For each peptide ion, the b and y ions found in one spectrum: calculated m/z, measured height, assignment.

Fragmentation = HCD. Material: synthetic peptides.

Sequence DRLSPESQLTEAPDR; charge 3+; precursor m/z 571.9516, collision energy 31
175.1190 | 180 y1
194.1030 | 40 y3++
272.1353 | 30 b2
285.1557 | 60 b5++
290.1459 | 20 y2
344.6667 | 40 y6++
349.6770 | 120 b6++
385.2194 | 30 b3
387.1987 | 290 y3
393.1931 | 110 b7++
457.2223 | 60 b8++
458.2358 | 559 y4
472.2514 | 410 b4
513.7643 | 70 b9++
564.2882 | 70 b10++
587.2784 | 529 y5
621.8017 | 10 y11++
688.3260 | 999 y6
698.3468 | 519 b6
785.3788 | 180 b7
801.4101 | 340 y7
913.4374 | 609 b8
929.4687 | 20 y8
1016.5007 | 30 y9
1026.5215 | 100 b9

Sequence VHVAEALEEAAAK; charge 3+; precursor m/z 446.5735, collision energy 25
147.1128 | 60 y1
218.1499 | 120 y2
237.1346 | 100 b2
268.6450 | 20 b5++
289.1870 | 90 y3
304.1635 | 30 b6++
309.6583 | 20 y6++
336.2030 | 90 b3
360.2242 | 170 y4
360.7056 | 20 b7++
366.2003 | 90 y7++
407.2401 | 60 b4
425.2269 | 10 b8++
489.2667 | 370 y5
489.7482 | 20 b9++
536.2827 | 220 b5
607.3198 | 999 b6
618.3093 | 819 y6
720.4039 | 180 b7
731.3934 | 100 y7
802.4305 | 20 y8
849.4465 | 50 b8

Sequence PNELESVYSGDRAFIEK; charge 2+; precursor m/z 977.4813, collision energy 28
147.1128 | 91 y1
212.1030 | 454 b2
276.1554 | 272 y2
341.1456 | 908 b3
389.2395 | 91 y3
454.2296 | 545 b4
583.2722 | 454 b5
670.3043 | 91 b6
763.4461 | 363 y6
769.3727 | 91 b7
783.3652 | 91 b14++
807.4121 | 182 y14++
839.9072 | 182 b15++
871.9334 | 91 y15++
904.4285 | 363 b16++
928.9549 | 272 y16++
935.4945 | 182 y8
1022.5266 | 454 y9
1185.5898 | 999 y10
1284.6583 | 272 y11
1371.6903 | 726 y12
1500.7329 | 545 y13
1565.7230 | 182 b14
1613.8170 | 182 y14
1678.8071 | 182 b15
1742.8595 | 91 y15

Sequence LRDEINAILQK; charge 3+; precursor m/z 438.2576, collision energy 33
147.1128 | 659 y1
257.6346 | 40 b4++
275.1714 | 230 y2
385.2194 | 180 b3
388.2554 | 529 y3
501.3395 | 170 y4
514.2620 | 999 b4
572.3766 | 160 y5
627.3461 | 300 b5
686.4196 | 130 y6
741.3890 | 290 b6
812.4261 | 220 b7

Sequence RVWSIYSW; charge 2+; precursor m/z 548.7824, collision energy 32
205.0972 | 959 y1
256.1768 | 40 b2
292.1292 | 899 y2
442.2561 | 50 b3
446.7374 | 30 b7++
455.1925 | 40 y3
529.2881 | 300 b4
642.3722 | 989 b5
805.4355 | 999 b6
892.4676 | 719 b7

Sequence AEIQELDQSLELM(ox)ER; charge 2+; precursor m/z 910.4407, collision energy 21
175.1190 | 110 y1
201.0870 | 190 b2
304.1616 | 290 y2
314.1711 | 210 b3
442.2296 | 320 b4
451.1969 | 609 y3
564.2810 | 699 y4
571.2722 | 559 b5
684.3563 | 509 b6
689.8296 | 30 y11++
693.3236 | 749 y5
753.8589 | 639 y12++
799.3832 | 300 b7
806.4077 | 350 y6
810.4009 | 659 y13++
893.4397 | 759 y7
927.4418 | 360 b8
1014.4738 | 240 b9
1021.4983 | 440 y8
1127.5579 | 150 b10
1136.5253 | 999 y9
1249.6093 | 649 y10
1256.6005 | 310 b11
1369.6846 | 170 b12
1378.6519 | 569 y11
1506.7104 | 120 y12
1516.7200 | 90 b13
1619.7946 | 20 y13
1645.7626 | 40 b14

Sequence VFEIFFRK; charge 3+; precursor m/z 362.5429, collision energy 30
147.1128 | 120 y1
247.1441 | 70 b2
299.1790 | 160 y4++
303.2139 | 100 y2
355.7210 | 140 y5++
376.1867 | 40 b3
450.2823 | 300 y3
470.2580 | 60 b7++
493.7766 | 120 y7++
597.3508 | 999 y4
710.4348 | 839 y5
839.4774 | 270 y6

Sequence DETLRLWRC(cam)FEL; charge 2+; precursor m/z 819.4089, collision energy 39
132.1019 | 210 y1
245.0768 | 999 b2
346.1245 | 579 b3
459.2086 | 40 b4
535.7907 | 300 b8++
568.2436 | 40 y4
590.3082 | 100 y8++
615.3097 | 380 b5
615.8060 | 80 b9++
646.8502 | 120 y9++
689.3403 | 70 b10++
697.3741 | 380 y10++
724.3447 | 240 y5
728.3937 | 230 b6
753.8616 | 220 b11++
761.8954 | 689 y11++
910.4240 | 559 y6
914.4730 | 210 b7
1023.5081 | 450 y7
1070.5741 | 50 b8

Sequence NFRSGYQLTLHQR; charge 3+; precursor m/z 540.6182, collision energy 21
220.6219 | 166 y3++
303.1775 | 166 y2
327.6877 | 166 y5++
427.2012 | 500 b7++
440.2365 | 666 y3
483.7432 | 333 b8++
534.2671 | 999 b9++
553.3205 | 666 y4
654.3682 | 833 y5
659.3386 | 333 b11++
767.4523 | 333 y6
853.3951 | 500 b7

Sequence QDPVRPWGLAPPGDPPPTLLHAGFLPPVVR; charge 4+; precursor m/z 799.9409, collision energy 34
175.1190 | 130 y1
244.0928 | 100 b2
284.1843 | 20 y5++
341.1456 | 20 b3
470.3085 | 40 y4
506.3048 | 50 y14+++
525.2800 | 70 b9++
546.8193 | 140 y10++
560.7985 | 60 b10++
567.3613 | 350 y5
571.0067 | 30 y16+++
596.3151 | 40 b5
609.3250 | 20 b11++
660.7070 | 50 y19+++
680.4454 | 90 y6
693.0580 | 210 y20+++
758.9536 | 80 y14++
807.4799 | 390 y15++
827.5138 | 90 y7
856.0063 | 999 y16++
884.5353 | 390 y8
936.4686 | 70 b8
955.5724 | 380 y9
985.2236 | 20 y28+++
990.5569 | 100 y19++
996.5205 | 20 b19++
1039.0833 | 60 y20++
1049.5527 | 120 b9
1092.6312 | 500 y10
1120.5898 | 579 b10
1121.5920 | 400 b21++
1205.7153 | 60 y11
1318.7994 | 20 y12
1419.8470 | 20 y13
1486.7438 | 20 b14
1516.8999 | 80 y14
1613.9526 | 30 y15
1711.0054 | 50 y16

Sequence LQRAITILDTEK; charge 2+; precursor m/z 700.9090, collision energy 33
147.1128 | 569 y1
242.1499 | 60 b2
276.1554 | 240 y2
342.2136 | 50 b6++
377.2031 | 559 y3
398.2510 | 100 b3
398.7556 | 90 b7++
455.2976 | 30 b8++
469.2881 | 50 b4
492.2300 | 260 y4
512.8111 | 100 b9++
563.3350 | 50 b10++
580.3377 | 20 y10++
582.3722 | 190 b5
605.3141 | 210 y5
644.3670 | 40 y11++
683.4199 | 310 b6
718.3981 | 50 y6
796.5040 | 500 b7
819.4458 | 90 y7
909.5880 | 360 b8
932.5299 | 50 y8
1003.5670 | 60 y9
1024.6150 | 999 b9
1125.6626 | 170 b10
1159.6681 | 20 y10
1254.7052 | 350 b11
1287.7267 | 20 y11

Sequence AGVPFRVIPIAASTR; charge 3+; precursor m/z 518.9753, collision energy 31
129.0659 | 20 b2
175.1190 | 60 y1
228.1343 | 80 b3
276.1666 | 10 y2
314.6819 | 20 b6++
358.2085 | 210 y7++
363.1987 | 90 y3
364.2161 | 50 b7++
420.7581 | 30 b8++
434.2358 | 170 y4
469.2845 | 60 b9++
505.2729 | 470 y5
615.8695 | 20 y11++
618.3569 | 120 y6
628.3566 | 40 b6
664.3959 | 999 y12++
713.9301 | 20 y13++
715.4097 | 519 y7
727.4250 | 180 b7
742.4408 | 60 y14++
840.5090 | 180 b8

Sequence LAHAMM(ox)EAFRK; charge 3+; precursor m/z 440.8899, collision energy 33
147.1128 | 260 y1
185.1284 | 180 b2
225.6448 | 60 y3++
261.1634 | 330 y4++
303.2139 | 140 y2
322.1874 | 779 b3
325.6847 | 20 y5++
336.1538 | 40 b6++
393.2245 | 579 b4
399.2024 | 140 y6++
400.6751 | 40 b7++
450.2823 | 999 y3
464.7226 | 120 y7++
500.2411 | 210 y8++
521.3195 | 929 y4
524.2650 | 310 b5
568.7706 | 380 y9++
587.7784 | 20 b10++
604.2892 | 160 y10++
650.3621 | 579 y5
671.3004 | 100 b6
797.3975 | 130 y6
800.3430 | 120 b7
871.3801 | 60 b8
928.4379 | 130 y7
999.4750 | 150 y8